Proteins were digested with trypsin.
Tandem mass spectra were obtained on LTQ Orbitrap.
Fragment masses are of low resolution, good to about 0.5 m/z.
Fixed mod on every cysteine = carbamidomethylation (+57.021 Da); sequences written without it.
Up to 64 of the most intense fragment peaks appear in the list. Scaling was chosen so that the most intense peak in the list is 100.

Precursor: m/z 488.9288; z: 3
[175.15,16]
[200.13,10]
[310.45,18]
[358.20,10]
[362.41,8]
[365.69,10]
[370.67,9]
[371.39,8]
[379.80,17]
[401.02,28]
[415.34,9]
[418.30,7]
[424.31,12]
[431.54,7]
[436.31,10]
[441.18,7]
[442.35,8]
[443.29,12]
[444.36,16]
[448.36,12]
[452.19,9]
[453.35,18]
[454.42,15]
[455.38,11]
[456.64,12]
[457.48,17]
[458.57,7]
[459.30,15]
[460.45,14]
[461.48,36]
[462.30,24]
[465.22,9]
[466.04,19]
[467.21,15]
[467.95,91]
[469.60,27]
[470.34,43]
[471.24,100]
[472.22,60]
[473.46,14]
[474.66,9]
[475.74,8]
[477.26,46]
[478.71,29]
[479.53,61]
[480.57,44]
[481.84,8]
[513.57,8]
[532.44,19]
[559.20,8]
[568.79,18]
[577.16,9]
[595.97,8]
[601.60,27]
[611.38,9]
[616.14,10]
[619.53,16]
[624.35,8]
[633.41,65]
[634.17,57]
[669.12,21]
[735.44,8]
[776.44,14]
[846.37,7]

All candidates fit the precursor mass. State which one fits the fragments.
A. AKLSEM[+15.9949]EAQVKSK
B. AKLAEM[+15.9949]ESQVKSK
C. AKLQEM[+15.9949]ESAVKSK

Select C (AKLQEM[+15.9949]ESAVKSK). Matched b and y ions: 6 for A, 7 for B and 13 for C.

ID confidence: very strong
Identified fragments:
b2	200.13
y6^2	310.45
y3	362.41
b4	441.18
y4-NH3	444.36
y8^2	448.36
y4	461.48
y5	532.44
y10^2	577.16
y6	619.53
y11-H2O^2	624.35
y11^2	633.41
b7	846.37